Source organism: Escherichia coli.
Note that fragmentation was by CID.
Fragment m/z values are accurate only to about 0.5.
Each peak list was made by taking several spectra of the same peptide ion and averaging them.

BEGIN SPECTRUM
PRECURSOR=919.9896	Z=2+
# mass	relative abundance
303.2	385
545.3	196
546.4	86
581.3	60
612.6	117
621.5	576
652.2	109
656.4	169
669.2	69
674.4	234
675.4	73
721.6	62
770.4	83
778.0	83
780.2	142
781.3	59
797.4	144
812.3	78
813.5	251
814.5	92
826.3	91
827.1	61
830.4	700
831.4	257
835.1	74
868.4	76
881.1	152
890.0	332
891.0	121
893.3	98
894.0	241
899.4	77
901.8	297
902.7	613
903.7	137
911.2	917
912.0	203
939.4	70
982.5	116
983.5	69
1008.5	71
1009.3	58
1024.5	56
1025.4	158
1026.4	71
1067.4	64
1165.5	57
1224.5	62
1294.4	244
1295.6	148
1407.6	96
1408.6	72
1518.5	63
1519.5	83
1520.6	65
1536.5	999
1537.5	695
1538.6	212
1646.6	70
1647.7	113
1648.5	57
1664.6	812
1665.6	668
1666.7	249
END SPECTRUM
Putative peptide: VANLAEAQPDREIEKR
Certainty: firm, 99%
Runners-up: none close
Modifications: none | Calculated mass: 1837.9646 Da | Matched intensity: 71% | Protein: Glycine--tRNA ligase beta subunit (glyS, P00961) | Position in protein: 58-73 | Order not fixed by the main ion series: V1-A2, A5-E6, P9-D10
Peak labels:
* 303.2 = y2
* 545.3 = y4
* 546.4 = y4+i
* 581.3 = b6-NH3
* 621.5 = y10(2+)
* 652.2 = b7-NH3
* 656.4 = y5-H2O
* 669.2 = b7
* 674.4 = y5
* 675.4 = y5+i
* 721.6 = y12(2+)
* 778.0 = y13(2+)
* 780.2 = b8-NH3
* 781.3 = b8-NH3+i
* 797.4 = b8
* 812.3 = y6-H2O
* 813.5 = y6-NH3
* 814.5 = y6-NH3+i
* 830.4 = y6
* 831.4 = y6+i
* 835.1 = y14(2+)
* 911.2 = prec-H2O(2+)
* 1024.5 = y8-H2O
* 1025.4 = y8-NH3
* 1026.4 = y8-NH3+i
* 1165.5 = b11
* 1224.5 = y10-NH3
* 1294.4 = b12
* 1295.6 = b12+i
* 1407.6 = b13
* 1408.6 = b13+i
* 1518.5 = b14-H2O
* 1536.5 = b14
* 1537.5 = b14+i
* 1646.6 = b15-H2O
* 1647.7 = b15-NH3
* 1648.5 = b15-NH3+i
* 1664.6 = b15
* 1665.6 = b15+i